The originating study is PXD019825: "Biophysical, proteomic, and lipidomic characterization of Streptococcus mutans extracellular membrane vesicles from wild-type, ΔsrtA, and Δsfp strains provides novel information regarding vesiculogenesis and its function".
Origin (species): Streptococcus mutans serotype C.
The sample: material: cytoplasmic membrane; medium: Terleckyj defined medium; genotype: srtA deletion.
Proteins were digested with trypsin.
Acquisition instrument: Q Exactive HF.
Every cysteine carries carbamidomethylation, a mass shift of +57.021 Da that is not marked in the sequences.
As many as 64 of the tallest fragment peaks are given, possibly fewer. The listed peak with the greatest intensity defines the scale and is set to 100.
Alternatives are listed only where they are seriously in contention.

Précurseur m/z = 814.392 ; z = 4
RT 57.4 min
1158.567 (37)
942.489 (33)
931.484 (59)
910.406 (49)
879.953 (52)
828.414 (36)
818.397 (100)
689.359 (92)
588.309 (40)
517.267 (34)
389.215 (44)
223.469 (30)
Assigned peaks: 389.215 y3 +NQK, 517.267 y4 +Q, 588.309 y5 +A, 689.359 y6 +T, 818.397 y7 +E, 931.484 y8 +L, 879.953 y17 2+, 910.406 b8
Peptide: LSNNSHQEPMQMVSAANKEGAVLETAQNQK
Probability correct: 90%
Molecular formula: C133H220N42O49S2; Theoretical neutral mass: 3253.5456 Da; Share of listed intensity explained: 78%; Backbone bonds with an ion: 8 of 29; Residues the ladder does not order: L1-E8, P9-V13, S14-V22, N28-K30